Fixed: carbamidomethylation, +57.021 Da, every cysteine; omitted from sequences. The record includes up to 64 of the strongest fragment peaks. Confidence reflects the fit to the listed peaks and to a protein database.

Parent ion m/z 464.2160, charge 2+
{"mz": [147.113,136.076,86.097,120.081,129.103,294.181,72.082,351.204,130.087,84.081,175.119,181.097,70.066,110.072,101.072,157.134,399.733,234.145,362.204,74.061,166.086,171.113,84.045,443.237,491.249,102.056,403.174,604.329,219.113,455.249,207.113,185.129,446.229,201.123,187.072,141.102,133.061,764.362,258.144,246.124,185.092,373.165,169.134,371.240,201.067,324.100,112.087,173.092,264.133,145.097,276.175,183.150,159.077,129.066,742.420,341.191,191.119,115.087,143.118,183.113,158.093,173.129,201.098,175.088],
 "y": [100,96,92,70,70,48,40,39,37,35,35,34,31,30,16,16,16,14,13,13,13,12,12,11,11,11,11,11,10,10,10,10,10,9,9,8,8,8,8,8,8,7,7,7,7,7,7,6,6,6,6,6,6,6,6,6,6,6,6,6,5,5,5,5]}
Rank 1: YCIEGASK 99%
Modifications: only the fixed ones
Precursor mass error: +0.7 ppm
Share of listed intensity explained: 44%
From protein: Zinc finger DHHC domain-containing protein 4 (dhhc-4, Q8I0G4)
Protein positions: 87-94
Observed mass: 926.417 Da
Peak labels: y1 = 147.113, y2 = 234.145, y4 = 362.204, y5 = 491.249, y5 2+ = 246.124, y6 = 604.329, y7 = 764.362, b2 = 324.100, y1-H2O = 129.103, y1-NH3 = 130.087, y4-NH3 2+ = 173.092, imm. E-H2O = 84.045, imm. K-NH3 = 84.081, imm. L/I = 86.097, imm. E = 102.056, imm. Y = 136.076

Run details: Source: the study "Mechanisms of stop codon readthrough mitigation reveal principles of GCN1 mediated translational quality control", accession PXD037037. The study covers Caenorhabditis elegans and Homo sapiens. Proteins were subjected to digestion with trypsin. Fragment spectra were generated by HCD and measured on Q Exactive HF.